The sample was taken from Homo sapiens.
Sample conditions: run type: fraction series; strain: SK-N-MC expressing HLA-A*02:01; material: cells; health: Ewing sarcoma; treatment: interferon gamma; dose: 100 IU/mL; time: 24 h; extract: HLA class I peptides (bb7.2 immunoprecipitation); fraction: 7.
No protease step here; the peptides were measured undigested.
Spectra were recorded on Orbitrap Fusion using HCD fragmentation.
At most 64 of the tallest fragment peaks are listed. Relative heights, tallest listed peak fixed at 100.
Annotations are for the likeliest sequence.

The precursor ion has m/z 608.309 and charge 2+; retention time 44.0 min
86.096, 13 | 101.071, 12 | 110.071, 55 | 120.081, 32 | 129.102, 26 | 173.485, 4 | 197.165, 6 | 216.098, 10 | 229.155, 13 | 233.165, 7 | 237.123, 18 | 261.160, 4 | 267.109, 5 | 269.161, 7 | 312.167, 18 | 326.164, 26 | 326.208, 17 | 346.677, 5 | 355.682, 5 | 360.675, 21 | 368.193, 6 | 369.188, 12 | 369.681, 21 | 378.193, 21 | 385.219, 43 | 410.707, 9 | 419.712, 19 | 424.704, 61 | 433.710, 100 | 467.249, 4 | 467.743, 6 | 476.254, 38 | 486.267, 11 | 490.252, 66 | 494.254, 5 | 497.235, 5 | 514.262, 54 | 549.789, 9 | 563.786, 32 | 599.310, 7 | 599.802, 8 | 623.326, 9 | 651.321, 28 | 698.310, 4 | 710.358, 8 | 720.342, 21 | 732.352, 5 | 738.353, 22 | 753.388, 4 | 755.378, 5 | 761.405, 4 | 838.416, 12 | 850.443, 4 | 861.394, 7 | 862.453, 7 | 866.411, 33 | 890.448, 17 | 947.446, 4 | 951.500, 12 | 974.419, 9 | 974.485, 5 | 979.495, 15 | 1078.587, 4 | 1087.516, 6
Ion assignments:
86.096: Imm-L/I
101.071: Imm-Q
110.071: Imm-H
120.081: Imm-F
216.098: SQ internal
233.165: IF-CO internal
237.123: y2
261.160: IF internal
267.109: EH internal
326.164: b5^2
360.675: b6-H2O^2
368.193: b3-NH3
369.681: b6^2
385.219: b3
424.704: b7-H2O^2
433.710: b7^2
476.254: SQIF internal
486.267: a4
490.252: b8^2
497.235: b4-NH3
514.262: b4
563.786: b9^2
599.310: parent-H2O^2
599.802: parent-NH3^2
623.326: a5
651.321: b5
710.358: a6
720.342: b6-H2O
738.353: b6
838.416: a7
866.411: b7
951.500: a8
979.495: b8
Best hit: RLDEHSQIFA
Confidence in the match: firm
Mods: none
Elemental formula: C53H82N16O17
Monoisotopic mass: 1214.6044 Da
Explained intensity: 75%
Bond coverage: 7 of 9
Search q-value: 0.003
Protein: TIR domain-containing adapter molecule 1 (TICAM1, Q8IUC6)
Protein positions: 512-521